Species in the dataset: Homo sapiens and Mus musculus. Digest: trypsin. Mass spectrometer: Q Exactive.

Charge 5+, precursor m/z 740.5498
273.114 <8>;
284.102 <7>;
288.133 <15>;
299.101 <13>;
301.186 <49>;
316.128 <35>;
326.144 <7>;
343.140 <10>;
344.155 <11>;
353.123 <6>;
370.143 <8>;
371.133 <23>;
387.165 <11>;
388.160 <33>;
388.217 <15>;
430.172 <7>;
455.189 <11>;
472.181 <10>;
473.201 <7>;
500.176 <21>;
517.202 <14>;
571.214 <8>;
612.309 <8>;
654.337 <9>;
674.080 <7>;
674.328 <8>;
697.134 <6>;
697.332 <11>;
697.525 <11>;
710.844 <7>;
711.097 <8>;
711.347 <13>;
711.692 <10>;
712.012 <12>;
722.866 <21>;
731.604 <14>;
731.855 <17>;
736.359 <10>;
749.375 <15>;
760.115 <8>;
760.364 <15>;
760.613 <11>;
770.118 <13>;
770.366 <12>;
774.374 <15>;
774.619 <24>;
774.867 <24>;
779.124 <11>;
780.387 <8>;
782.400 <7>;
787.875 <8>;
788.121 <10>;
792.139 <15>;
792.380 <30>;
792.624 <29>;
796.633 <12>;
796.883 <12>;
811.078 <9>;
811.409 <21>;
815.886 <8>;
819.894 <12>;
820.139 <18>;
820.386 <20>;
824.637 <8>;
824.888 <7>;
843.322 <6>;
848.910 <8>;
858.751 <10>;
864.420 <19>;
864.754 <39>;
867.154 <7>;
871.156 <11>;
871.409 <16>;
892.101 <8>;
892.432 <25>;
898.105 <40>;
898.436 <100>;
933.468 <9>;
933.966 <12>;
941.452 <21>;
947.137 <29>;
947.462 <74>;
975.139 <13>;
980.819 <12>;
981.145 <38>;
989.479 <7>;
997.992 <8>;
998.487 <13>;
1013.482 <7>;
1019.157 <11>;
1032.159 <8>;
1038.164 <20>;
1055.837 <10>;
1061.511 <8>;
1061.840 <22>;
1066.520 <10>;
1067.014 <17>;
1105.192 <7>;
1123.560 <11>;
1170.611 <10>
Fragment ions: {"301.186": "y3", "388.217": "y4", "612.309": "y6", "1170.611": "y11", "654.337": "y12(2+)", "722.866": "y13(2+)", "933.468": "y17(2+)", "997.992": "y18(2+)", "1066.520": "y19(2+)", "711.347": "y19(3+)", "811.078": "y22(3+)", "864.420": "y23(3+)", "898.105": "y24(3+)", "947.137": "y25(3+)", "980.819": "y26(3+)", "1061.511": "y29(3+)", "388.160": "b3", "517.202": "b4", "989.479": "y18-NH3(2+)", "371.133": "b3-NH3", "500.176": "b4-NH3", "571.214": "b5-NH3", "843.322": "b8-NH3", "344.155": "internal AGNT", "387.165": "internal WEA", "430.172": "internal NWE", "811.409": "y22(3+) 13C", "864.754": "y23(3+) 13C", "898.436": "y24(3+) 13C", "933.966": "y17(2+) 13C", "981.145": "y26(3+) 13C", "998.487": "y18(2+) 13C", "1061.840": "y29(3+) 13C", "1067.014": "y19(2+) 13C"}
Sequence: SNWEAGNTFTC(+57.02)SVLHEGLHNHHTEKSLSHSPGK (confident)
PTMs: carbamidomethylation on C11 | Elemental formula: C158H236N50O52S | Error: +1.2 ppm | Intensity explained: 43% | Bonds covered: 16 of 32 | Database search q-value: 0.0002 | Neutral mass: 3697.713 Da | Order taken from the database: S1-W3, A5-N7, S12-L14, G17-N20, T23-L27, S28-H29, P31-K33